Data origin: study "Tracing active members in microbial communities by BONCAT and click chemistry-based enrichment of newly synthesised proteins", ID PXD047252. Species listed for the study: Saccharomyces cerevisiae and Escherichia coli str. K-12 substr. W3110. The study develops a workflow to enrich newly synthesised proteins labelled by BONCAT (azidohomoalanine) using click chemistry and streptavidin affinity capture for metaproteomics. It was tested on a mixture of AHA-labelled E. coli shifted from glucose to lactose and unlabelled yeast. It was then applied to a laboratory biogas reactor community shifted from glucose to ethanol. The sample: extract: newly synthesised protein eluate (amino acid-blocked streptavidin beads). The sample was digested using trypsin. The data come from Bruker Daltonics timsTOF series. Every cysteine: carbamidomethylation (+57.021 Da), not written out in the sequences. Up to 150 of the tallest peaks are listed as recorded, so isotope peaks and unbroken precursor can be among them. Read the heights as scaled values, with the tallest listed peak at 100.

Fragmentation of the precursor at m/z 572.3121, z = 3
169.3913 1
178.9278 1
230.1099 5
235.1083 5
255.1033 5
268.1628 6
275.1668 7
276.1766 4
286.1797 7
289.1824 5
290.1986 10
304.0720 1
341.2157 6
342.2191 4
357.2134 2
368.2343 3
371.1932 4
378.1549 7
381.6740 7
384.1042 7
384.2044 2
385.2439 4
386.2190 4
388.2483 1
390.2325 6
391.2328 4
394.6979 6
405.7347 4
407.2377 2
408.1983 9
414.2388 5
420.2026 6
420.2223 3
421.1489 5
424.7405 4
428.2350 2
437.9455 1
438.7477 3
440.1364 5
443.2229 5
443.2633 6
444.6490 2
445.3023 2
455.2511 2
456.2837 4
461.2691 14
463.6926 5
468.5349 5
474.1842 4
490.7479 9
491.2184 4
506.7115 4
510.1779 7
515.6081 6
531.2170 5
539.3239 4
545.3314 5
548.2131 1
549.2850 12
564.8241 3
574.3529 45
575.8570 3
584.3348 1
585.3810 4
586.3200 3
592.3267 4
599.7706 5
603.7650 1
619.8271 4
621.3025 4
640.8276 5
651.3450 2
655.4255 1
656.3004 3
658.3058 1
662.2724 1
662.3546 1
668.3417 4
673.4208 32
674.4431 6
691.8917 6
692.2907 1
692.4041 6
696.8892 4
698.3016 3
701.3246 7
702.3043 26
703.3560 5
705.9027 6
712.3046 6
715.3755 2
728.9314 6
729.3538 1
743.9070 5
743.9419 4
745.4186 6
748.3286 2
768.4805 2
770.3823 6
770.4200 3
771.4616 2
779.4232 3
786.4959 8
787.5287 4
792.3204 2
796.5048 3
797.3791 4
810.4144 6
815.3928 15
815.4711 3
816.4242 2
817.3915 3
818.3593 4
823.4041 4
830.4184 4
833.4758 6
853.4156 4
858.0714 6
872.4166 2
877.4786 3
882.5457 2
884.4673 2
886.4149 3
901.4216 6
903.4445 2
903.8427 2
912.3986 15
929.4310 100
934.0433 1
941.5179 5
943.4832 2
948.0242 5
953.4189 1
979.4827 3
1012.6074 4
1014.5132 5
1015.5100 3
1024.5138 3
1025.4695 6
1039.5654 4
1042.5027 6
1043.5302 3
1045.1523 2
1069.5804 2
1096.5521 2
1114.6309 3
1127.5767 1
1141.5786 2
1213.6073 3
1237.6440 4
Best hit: DLSRDDLNLVLATAAK (confidence 99%)
Calculated monoisotopic mass: 1713.9261 Da
Precursor error: -6.8 ppm
From protein: Aspartate carbamoyltransferase catalytic subunit (pyrB, P0A788)
Taxon: Escherichia coli
Precursor neutral mass: 1713.914 Da
Termini: one end was not made by the enzyme
Order not shown by the fragments: D1-L2, S3-D5, A14-K16
Assigned peaks: y3 (289.1824), int LNL (341.2157), int LATA (357.2134), y8-NH3++ (385.2439), y4 (390.2325), b7++ (408.1983), y5-H2O (443.2633), y5 (461.2691), y11++ (564.8241), y6 (574.3529), y7 (673.4208), y13-NH3++ (691.8917), b6 (702.3043), y14++ (743.9070), y8-H2O (768.4805), y8 (786.4959), b7-H2O (797.3791), b7 (815.3928), y9-H2O (882.5457), b8-NH3 (912.3986), b8 (929.4310), a9 (1014.5132), a9 isotope (1015.5100), b9-H2O (1024.5138), b9-NH3 (1025.4695), b9 (1042.5027), b10 (1141.5786), b11-NH3 (1237.6440)